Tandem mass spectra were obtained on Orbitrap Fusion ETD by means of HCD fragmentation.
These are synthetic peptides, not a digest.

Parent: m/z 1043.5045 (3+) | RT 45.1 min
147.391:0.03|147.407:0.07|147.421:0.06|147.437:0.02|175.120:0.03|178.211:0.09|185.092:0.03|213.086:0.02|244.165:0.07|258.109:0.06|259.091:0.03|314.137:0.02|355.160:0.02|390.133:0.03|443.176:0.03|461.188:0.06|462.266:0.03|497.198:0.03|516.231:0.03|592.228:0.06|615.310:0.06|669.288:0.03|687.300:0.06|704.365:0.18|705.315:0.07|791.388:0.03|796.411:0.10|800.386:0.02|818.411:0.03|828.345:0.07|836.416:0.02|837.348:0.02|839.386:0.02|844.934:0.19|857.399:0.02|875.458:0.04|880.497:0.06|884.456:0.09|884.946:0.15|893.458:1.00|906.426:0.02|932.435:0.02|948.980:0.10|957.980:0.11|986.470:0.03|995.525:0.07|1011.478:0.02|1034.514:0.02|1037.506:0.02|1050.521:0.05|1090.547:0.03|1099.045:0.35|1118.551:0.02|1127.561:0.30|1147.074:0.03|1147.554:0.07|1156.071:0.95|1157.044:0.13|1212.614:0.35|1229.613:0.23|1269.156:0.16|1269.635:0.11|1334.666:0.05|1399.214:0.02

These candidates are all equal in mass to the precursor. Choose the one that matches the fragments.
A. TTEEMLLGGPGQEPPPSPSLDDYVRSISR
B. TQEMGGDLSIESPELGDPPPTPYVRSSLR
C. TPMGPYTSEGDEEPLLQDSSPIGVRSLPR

Option A: TTEEMLLGGPGQEPPPSPSLDDYVRSISR. Count the b and y ions that match: 22 for A, 3 for B and 2 for C.

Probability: 90%
Identified fragments: 175.12 y1, 462.27 y4, 880.50 y7, 995.53 y8, 704.37 y12++, 796.41 y14++, 844.93 y15++, 893.46 y16++, 957.98 y17++, 1050.52 y19++, 1099.05 y20++, 1127.56 y21++, 1156.07 y22++, 1212.61 y23++, 1269.16 y24++, 1334.67 y25++, 1399.21 y26++, 461.19 b4, 592.23 b5, 705.32 b6, 818.41 b7, 932.44 b9, 836.42 y15-NH3++, 884.46 y16-H2O++, 884.95 y16-NH3++, 948.98 y17-H2O++, 1090.55 y20-NH3++, 1118.55 y21-H2O++, 1147.07 y22-H2O++, 1147.55 y22-NH3++, 185.09 b2-H2O, 314.14 b3-H2O, 443.18 b4-H2O, 687.30 b6-H2O, 800.39 b7-H2O, 857.40 b8-H2O, 1011.48 b10-H2O, 1037.51 prec-H2O+++, 258.11 QE internal, 259.09 EE internal, 355.16 QEP internal, 390.13 EEM internal